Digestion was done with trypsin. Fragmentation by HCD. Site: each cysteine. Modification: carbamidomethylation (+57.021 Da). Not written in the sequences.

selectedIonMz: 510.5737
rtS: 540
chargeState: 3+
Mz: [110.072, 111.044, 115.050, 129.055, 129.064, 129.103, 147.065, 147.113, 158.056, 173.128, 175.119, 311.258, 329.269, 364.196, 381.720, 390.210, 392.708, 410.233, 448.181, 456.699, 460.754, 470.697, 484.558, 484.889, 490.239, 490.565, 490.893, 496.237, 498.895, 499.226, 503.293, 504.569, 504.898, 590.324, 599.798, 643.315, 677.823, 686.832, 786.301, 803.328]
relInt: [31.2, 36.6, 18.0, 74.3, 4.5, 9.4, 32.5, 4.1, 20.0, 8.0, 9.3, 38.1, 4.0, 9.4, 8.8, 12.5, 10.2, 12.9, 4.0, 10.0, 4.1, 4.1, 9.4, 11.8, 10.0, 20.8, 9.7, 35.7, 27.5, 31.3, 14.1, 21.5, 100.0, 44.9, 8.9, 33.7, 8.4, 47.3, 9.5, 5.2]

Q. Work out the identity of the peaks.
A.
175.119 y1+ +R
390.210 y3+ +NT
503.293 y4+ +I
590.324 y5+ +S
364.196 y6++ +H
392.708 y7++ +G
599.798 y10++ +ERE
643.315 y11++ +S
686.832 y12++ +S
158.056 b1+ +(+43.01)-N
803.328 b7+
470.697 b8++ +H
677.823 y12-H2O++
786.301 b7-NH3+
504.569 p-H2O+++
504.898 p-NH3+++
110.072 immonium H

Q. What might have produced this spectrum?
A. (+43.01)-NSSEREGHSINTR, probability 99%